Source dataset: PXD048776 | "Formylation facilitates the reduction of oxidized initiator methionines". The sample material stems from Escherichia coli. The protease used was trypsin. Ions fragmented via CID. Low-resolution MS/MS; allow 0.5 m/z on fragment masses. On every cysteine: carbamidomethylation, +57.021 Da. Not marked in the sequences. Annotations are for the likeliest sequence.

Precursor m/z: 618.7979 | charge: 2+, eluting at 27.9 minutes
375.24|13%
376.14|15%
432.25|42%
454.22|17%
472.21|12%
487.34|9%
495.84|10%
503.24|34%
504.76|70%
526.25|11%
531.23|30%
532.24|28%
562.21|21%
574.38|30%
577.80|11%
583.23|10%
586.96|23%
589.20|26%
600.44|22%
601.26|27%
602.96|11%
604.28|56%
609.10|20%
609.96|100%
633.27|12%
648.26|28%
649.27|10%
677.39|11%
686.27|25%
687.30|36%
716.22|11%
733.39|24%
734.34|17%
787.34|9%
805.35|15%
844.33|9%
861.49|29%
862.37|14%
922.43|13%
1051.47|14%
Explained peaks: 375.24 y3; 432.25 y4; 503.24 y5; 604.28 y6; 733.39 y7; 861.49 y8; 504.76 y9^2+; 562.21 y10^2+; 376.14 b3; 633.27 b5; 805.35 b7; 787.34 b7-18; 844.33 b8-18; 609.96 prec-18^2+
Sequence: IDM[Oxidation]QETAGSLR (secure, 99%)
Elemental formula: C49H85N15O20S
Monoisotopic mass: 1235.5816 Da
Cleavages seen: 8 of 10
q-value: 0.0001
Observed mass: 1235.581 Da
Order taken from the database: S9-R11